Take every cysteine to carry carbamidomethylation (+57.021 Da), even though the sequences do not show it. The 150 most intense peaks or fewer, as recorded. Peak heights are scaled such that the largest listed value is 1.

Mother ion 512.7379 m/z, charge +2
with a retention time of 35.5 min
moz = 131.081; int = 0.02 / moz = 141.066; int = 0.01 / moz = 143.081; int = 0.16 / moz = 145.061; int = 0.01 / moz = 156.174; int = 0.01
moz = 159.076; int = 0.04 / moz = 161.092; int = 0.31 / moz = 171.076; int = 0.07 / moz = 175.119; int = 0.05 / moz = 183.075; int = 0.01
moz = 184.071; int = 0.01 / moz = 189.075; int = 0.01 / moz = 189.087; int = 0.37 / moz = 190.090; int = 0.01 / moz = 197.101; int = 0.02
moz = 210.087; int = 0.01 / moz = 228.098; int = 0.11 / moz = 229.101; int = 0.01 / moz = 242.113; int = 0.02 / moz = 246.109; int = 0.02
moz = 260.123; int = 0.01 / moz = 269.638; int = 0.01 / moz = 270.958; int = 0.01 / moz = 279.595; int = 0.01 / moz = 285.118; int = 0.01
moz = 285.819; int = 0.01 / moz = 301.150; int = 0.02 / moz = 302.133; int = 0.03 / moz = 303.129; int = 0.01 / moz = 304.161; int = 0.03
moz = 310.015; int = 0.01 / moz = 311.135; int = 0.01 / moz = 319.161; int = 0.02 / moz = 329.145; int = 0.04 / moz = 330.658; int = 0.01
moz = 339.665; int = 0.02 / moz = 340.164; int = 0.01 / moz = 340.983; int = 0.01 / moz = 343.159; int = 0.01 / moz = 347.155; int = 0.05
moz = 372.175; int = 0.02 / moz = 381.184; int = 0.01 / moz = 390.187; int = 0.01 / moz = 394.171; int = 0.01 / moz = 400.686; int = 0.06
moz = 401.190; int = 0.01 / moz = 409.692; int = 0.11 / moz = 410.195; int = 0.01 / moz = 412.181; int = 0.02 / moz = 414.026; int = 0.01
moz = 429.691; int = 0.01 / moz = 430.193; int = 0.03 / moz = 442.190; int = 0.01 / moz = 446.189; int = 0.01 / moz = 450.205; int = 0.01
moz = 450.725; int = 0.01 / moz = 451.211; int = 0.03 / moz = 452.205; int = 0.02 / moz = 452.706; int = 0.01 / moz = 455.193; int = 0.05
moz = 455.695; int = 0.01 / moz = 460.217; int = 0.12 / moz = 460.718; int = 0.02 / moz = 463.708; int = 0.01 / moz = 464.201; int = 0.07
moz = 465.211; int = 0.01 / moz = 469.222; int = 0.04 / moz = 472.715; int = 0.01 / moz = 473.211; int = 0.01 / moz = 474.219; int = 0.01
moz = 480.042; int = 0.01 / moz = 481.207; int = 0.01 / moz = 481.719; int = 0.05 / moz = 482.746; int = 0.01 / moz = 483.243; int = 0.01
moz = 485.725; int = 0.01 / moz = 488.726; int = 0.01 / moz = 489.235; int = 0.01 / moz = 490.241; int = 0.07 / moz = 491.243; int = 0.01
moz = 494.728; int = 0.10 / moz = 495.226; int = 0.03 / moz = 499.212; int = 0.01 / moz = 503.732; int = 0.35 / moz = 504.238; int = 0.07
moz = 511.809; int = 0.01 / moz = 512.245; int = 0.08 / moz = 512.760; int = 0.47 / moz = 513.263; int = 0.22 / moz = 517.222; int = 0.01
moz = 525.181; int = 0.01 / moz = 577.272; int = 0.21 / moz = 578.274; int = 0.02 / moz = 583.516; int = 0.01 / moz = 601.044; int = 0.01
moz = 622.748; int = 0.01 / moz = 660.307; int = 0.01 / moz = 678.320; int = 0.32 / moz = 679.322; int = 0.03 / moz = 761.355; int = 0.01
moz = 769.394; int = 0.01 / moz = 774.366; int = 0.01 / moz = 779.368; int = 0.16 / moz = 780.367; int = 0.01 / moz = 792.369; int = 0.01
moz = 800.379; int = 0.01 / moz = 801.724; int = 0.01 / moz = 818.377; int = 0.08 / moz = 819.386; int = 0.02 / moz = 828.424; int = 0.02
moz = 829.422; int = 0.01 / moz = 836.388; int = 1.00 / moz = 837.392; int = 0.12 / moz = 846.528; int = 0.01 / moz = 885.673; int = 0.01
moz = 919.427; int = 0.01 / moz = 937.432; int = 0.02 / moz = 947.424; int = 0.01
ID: STGTTSWER (confidence 99%)
Modified residues: none | Molecular formula: C42H65N13O17 | Precursor mass error: -0.9 ppm | Explained intensity: 69% | Backbone bonds with an ion: 8 of 8 | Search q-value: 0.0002 | Protein match: Clathrin light chain (clc1, Q9USP6) | Organism: Schizosaccharomyces pombe | Residues the ladder does not order: none
Ions assigned: 175.119 y1; 304.161 y2; 490.241 y3; 577.272 y4; 678.320 y5; 339.665 y5²⁺; 779.368 y6; 390.187 y6²⁺; 836.388 y7; 937.432 y8; 469.222 y8²⁺; 189.087 b2; 246.109 b3; 347.155 b4; 660.307 y5-H2O; 330.658 y5-H2O²⁺; 761.355 y6-H2O; 381.184 y6-H2O²⁺; 818.377 y7-H2O; 409.692 y7-H2O²⁺; 919.427 y8-H2O; 460.217 y8-H2O²⁺; 171.076 b2-H2O; 228.098 b3-H2O; 329.145 b4-H2O; 430.193 b5-H2O; 517.222 b6-H2O; 161.092 a2; 319.161 a4; 503.732 p-H2O²⁺; 131.081 internal TG-CO; 141.066 internal TG-H2O; 159.076 internal TG; 242.113 internal TGT-H2O; 260.123 internal TGT; 190.090 b2+i; 229.101 b3-H2O+i; 340.164 y5²⁺+i; 410.195 y7-H2O²⁺+i; 460.718 y8-H2O²⁺+i; 491.243 y3+i; 504.238 p-H2O²⁺+i; 578.274 y4+i; 679.322 y5+i; 780.367 y6+i; 819.386 y7-H2O+i; 837.392 y7+i

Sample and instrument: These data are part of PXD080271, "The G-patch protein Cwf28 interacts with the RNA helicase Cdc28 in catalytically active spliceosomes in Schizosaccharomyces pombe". The material is from Schizosaccharomyces pombe. Recorded for this sample: strain: h- cwf28-TAP::KanMX4; genotype: Cwf28 C-terminally TAP-tagged; material: tandem affinity purification eluate from cells; treatment: bait: Cwf28-TAP; medium: YE + 5S, 32 °C; extract: tandem affinity purification, tryptic digest. Protein digestion was performed with trypsin. The instrument was LTQ Orbitrap Elite, and the fragmentation method was HCD.